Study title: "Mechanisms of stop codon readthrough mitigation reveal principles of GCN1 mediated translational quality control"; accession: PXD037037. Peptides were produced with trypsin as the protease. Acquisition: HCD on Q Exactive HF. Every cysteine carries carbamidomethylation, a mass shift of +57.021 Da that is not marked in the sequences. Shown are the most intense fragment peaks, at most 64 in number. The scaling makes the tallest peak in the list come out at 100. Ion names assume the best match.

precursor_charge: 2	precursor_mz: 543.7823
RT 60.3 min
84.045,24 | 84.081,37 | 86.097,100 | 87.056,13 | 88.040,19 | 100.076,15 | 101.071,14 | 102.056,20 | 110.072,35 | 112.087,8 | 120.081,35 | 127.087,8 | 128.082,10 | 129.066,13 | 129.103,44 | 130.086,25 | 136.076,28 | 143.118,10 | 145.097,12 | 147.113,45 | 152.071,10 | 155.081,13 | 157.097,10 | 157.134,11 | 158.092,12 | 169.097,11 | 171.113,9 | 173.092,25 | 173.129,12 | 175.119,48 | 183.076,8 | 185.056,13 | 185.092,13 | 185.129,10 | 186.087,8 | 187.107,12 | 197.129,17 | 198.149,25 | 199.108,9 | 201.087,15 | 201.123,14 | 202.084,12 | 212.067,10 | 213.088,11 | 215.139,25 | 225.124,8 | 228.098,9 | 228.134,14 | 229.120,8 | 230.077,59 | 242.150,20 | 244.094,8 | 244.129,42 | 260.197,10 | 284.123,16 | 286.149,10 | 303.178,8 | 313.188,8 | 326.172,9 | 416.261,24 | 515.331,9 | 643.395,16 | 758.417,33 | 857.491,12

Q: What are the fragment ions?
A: y1 at 175.119, y2 at 303.178, y3 at 416.261, y4 at 515.331, y5 at 643.395, y6 at 758.417, y7 at 857.491, b2 at 230.077, y1-NH3 at 158.092, y2-NH3 at 286.149, b2-H2O at 212.067, a1 at 88.040, a2 at 202.084, imm Q-NH3 at 84.045, imm L/I at 86.097, imm N at 87.056, imm Q at 101.071, imm R-NH3 at 112.087

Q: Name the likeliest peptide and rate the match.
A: DNVDQVLQR (almost certain)

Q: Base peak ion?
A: At m/z 86.097: imm L/I, corresponding to the immonium ion of leucine or isoleucine.

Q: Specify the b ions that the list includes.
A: b2.

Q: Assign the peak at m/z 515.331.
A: At m/z 515.331 the ion is y4, which denotes the last 4 residues (VLQR), charge 1+.

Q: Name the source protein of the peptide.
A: Golgi SNAP receptor complex member 1 (gos-28, Q95ZW1, Caenorhabditis elegans), residues 113 to 121.